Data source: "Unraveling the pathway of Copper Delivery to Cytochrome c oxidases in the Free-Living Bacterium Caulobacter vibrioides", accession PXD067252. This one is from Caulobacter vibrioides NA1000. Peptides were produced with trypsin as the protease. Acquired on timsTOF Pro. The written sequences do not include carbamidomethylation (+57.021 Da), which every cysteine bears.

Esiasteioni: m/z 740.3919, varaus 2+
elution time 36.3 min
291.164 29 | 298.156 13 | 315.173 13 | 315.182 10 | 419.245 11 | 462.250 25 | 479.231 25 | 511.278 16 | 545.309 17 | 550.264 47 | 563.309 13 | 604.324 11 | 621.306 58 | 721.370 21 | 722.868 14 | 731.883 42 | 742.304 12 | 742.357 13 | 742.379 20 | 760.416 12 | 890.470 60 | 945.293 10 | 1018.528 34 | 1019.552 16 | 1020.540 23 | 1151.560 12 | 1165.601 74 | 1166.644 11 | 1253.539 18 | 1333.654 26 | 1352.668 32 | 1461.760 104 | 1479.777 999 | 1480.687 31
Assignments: 291.164 = y3 +GSK, 479.231 = y5 +GM, 550.264 = y6 +A, 621.306 = y7 +A, 890.470 = y10 +GIV, 1018.528 = y12 +GA, 1165.601 = y13 +F, 315.182 = b2 +KW, 462.250 = b3 +F, 760.416 = b7, 1333.654 = b14, 298.156 = b2-NH3, 731.883 = prec-NH3++, 1479.777 = prec
Top candidate: KWFGAGIVAAGMGSK (almost certain)
Modifications: none
Monoisotopic mass: 1478.7704 Da
Precursor error: -0.8 ppm
Matched intensity: 78%
Bond coverage: 9 of 14
Species: Caulobacter vibrioides
Observed mass: 1478.769 Da